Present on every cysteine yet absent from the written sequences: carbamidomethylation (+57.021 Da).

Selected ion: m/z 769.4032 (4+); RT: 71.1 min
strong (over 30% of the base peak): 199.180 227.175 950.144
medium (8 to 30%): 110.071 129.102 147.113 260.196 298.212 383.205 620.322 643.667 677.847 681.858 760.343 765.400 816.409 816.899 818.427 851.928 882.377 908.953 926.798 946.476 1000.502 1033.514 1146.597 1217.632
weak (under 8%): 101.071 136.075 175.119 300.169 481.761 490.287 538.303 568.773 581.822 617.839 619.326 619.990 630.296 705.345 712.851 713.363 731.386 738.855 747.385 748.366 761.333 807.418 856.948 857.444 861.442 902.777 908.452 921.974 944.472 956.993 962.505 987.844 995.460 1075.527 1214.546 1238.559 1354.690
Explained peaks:
* 101.071 = immonium Q
* 110.071 = immonium H
* 129.102 = y1-H2O
* 147.113 = y1
* 199.180 = a2
* 227.175 = b2
* 260.196 = y2
* 298.212 = b3
* 481.761 = b9²⁺
* 490.287 = y4
* 538.303 = b10²⁺
* 581.822 = b11²⁺
* 619.326 = y5
* 619.990 = b18³⁺
* 620.322 = b18³⁺ M+1
* 643.667 = b19³⁺
* 677.847 = y12²⁺
* 681.858 = b13²⁺
* 713.363 = y13²⁺
* 731.386 = b14²⁺
* 747.385 = y6
* 748.366 = y14-NH3²⁺
* 807.418 = y15²⁺
* 818.427 = y7
* 856.948 = y16²⁺
* 857.444 = y16²⁺ M+1
* 902.777 = y25³⁺
* 946.476 = y8
* 950.144 = y27³⁺
* 956.993 = y18²⁺
* 962.505 = b9
* 987.844 = y28³⁺
* 1000.502 = y19²⁺
* 1033.514 = y9
* 1146.597 = y10
* 1217.632 = y11
* 1354.690 = y12
Leading candidate: IIAANHRGEISAEVTSAHALSQAQETELK
How sure: 99%
Competing matches: none in contention
Modified residues: none; Calculated mass: 3073.5792 Da; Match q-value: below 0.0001; Precursor neutral mass: 3073.584 Da
Probably mixed in: AMGHGDEIAIVDGNYPGVEHAR (3+), giving y1 175.119, y7 765.400, b9 882.377, b10 995.460, y11 1214.546

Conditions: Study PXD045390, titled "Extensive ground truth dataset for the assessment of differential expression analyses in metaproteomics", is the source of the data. Protease used: trypsin. Instrument used: Orbitrap Exploris 480. Fragmentation used: HCD.